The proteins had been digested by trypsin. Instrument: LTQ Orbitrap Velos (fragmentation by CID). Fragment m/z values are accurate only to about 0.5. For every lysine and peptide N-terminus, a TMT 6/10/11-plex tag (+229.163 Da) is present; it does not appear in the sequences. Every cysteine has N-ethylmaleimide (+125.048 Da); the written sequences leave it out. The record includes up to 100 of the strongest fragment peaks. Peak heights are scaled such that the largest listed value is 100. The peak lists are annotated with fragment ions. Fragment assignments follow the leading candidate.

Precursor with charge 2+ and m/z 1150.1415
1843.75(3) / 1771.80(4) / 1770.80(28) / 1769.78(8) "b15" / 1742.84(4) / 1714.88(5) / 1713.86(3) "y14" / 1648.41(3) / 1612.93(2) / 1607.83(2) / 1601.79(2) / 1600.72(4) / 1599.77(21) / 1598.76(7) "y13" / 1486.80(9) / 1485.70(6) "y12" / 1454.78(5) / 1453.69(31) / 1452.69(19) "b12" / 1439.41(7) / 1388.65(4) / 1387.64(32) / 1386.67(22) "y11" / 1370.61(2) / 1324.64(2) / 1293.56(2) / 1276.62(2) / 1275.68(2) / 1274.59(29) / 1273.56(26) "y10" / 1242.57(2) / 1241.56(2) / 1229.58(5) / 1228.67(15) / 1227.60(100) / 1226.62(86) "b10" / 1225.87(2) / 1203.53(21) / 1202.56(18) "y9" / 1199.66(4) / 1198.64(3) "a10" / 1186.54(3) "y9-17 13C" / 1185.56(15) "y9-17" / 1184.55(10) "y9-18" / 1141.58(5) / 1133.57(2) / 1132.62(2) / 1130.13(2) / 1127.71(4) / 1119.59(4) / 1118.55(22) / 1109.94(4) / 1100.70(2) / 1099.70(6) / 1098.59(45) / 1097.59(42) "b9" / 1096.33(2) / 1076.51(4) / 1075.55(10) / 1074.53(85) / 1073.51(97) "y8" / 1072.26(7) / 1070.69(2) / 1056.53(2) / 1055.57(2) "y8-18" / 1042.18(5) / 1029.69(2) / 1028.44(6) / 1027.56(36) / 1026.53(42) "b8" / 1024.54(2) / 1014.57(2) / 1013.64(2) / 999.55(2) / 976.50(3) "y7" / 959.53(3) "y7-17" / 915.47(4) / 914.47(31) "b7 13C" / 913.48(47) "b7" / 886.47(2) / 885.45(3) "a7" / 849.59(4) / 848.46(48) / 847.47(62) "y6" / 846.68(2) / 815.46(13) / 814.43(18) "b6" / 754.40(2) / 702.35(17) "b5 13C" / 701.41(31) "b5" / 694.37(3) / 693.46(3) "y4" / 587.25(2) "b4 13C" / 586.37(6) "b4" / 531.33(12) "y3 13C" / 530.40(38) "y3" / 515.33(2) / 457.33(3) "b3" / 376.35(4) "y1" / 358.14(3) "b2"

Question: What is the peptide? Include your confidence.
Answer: GAVEDLVLAEPEPGYPGK
Estimated confidence: almost certain
Alternative assignments: none in contention

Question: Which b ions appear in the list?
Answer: b2, b3, b4, b5, b6, b7, b8, b9, b10, b12 and b15.

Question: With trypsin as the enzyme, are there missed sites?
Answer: None.